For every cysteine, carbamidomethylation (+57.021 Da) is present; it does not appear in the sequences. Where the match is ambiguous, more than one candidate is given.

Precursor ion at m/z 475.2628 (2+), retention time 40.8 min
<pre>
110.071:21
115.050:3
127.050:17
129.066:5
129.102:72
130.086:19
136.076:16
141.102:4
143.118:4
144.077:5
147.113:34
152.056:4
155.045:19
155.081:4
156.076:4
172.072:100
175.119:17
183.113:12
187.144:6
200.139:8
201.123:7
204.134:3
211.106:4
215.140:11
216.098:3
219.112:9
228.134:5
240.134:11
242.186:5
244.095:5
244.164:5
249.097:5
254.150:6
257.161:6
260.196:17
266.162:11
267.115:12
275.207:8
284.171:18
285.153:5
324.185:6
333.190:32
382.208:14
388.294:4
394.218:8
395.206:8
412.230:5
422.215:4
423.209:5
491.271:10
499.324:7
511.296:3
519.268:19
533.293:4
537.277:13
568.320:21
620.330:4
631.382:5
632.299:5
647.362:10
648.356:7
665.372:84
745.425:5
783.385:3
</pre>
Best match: GNLPGVQHK
Assignment confidence: almost certain, 99%
Lower-ranked matches: nothing close
Modified residues: none; Monoisotopic mass: 948.5141 Da; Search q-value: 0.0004; Protein: Prolyl 4-hydroxylase subunit alpha-1 (P4ha1, Q60715); Organism: Mus musculus; Precursor neutral mass: 948.511 Da; Order not shown by the fragments: G1-N2
Peak annotations: immonium H 110.071, y1-18 129.102, y1-17 130.086, a2 144.077, y1 147.113, b2-17 155.045, PG internal 155.081, b2 172.072, NL-28 internal 200.139, NL internal 228.134, PGV internal 254.150, a3 257.161, y2-18 266.162, y2 284.171, b3 285.153, y6^2 333.190, b4 382.208, y3-18 394.218, y3-17 395.206, y3 412.230, GVQH internal 422.215, y4 511.296, PGVQH internal 519.268, y5 568.320, y6 665.372

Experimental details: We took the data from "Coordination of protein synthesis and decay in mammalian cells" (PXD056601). The sample comes from Mus musculus. The study asks how changes in global protein synthesis rates alter protein degradation and dilution rates in mammalian cells. It combines live-cell imaging and modelling with label-free proteomics of mouse fibroblasts (NIH/3T3) and mouse embryonic stem cells (CGR8) treated with cycloheximide or DMSO vehicle. Digestion enzyme: trypsin. Spectra were recorded on Orbitrap Exploris 480 using HCD fragmentation.